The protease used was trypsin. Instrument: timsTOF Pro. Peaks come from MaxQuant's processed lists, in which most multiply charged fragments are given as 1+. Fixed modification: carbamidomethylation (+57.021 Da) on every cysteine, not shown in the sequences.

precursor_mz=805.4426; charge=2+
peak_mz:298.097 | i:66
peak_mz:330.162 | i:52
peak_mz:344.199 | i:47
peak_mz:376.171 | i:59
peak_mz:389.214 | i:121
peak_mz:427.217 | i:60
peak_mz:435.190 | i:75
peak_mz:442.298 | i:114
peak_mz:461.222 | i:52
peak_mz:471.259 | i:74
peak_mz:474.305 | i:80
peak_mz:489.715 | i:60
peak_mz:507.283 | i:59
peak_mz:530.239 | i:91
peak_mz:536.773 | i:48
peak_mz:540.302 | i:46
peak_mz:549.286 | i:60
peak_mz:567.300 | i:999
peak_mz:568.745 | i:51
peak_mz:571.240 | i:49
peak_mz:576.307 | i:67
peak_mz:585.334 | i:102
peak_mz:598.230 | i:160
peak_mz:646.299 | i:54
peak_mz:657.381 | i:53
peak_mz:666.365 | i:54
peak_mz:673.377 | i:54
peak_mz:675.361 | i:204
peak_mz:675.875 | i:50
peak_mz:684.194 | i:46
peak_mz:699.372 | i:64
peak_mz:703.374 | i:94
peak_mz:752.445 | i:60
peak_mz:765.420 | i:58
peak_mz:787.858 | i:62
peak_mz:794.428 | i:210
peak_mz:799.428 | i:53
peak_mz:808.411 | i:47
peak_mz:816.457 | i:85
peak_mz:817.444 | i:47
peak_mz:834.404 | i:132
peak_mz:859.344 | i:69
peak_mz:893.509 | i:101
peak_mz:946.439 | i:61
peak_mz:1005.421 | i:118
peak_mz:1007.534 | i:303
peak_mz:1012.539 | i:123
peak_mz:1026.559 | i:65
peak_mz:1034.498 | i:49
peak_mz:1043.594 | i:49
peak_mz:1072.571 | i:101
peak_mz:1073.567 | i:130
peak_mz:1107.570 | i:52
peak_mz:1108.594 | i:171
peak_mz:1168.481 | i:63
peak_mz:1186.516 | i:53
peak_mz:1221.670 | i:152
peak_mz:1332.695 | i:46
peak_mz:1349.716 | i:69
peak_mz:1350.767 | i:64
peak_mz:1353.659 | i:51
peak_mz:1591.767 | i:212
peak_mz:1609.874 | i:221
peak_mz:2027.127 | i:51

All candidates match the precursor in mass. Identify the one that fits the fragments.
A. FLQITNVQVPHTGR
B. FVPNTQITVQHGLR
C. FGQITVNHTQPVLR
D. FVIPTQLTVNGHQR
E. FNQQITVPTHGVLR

It's A: FLQITNVQVPHTGR. The counts of b and y ions that match are 12 for A, 1 for B, 0 for C, 0 for D and 0 for E.

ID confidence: confident
Fragment annotation:
  389.214 b(3)
  549.286 y(5)-H2O
  567.300 y(5)
  585.334 b(5)-H2O
  666.365 y(6)
  675.361 y(12)²⁺
  699.372 b(6)-H2O
  794.428 y(7)
  799.428 b(7)-NH3
  816.457 b(7)
  893.509 y(8)
  1007.534 y(9)
  1026.559 b(9)-NH3
  1043.594 b(9)
  1108.594 y(10)
  1221.670 y(11)
  1332.695 y(12)-NH3
  1349.716 y(12)
  1609.874 precursor